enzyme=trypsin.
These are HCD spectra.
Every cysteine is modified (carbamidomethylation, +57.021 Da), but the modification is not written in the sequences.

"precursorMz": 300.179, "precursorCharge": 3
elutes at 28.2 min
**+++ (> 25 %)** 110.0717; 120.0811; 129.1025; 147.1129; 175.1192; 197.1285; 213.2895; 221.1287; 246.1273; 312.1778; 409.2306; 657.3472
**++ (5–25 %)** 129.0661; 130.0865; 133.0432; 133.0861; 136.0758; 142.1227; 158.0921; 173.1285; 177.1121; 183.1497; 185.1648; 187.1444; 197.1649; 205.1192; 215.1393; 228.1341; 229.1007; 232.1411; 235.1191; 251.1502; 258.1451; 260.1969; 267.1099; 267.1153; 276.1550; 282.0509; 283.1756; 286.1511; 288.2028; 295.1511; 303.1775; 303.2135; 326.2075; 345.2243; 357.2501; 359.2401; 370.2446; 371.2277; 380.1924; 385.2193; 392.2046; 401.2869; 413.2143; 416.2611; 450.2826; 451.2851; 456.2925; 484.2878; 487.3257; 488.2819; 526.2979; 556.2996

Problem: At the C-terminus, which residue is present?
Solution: R (arginine).

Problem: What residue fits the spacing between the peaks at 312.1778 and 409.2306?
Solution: Between the peaks lies a gap of 97.0528, matching proline (P), for which the residue mass is 97.0528.

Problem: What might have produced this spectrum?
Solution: KITFPHR, very high, 99%

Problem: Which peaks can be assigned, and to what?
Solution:
110.0717 Imm-H
120.0811 Imm-F
158.0921 y1-NH3
175.1192 y1
205.1192 y3(2+)
295.1511 y2-NH3
312.1778 y2
326.2075 b3-NH3
392.2046 y3-NH3
409.2306 y3
556.2996 y4
657.3472 y5

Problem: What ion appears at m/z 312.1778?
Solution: For m/z 312.1778, the assignment is y2: the last 2 residues (HR), charge 1+.

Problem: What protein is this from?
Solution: U3 small nucleolar RNA-associated protein 4 homolog (UTP4, Q969X6, Homo sapiens), residues 329 to 335.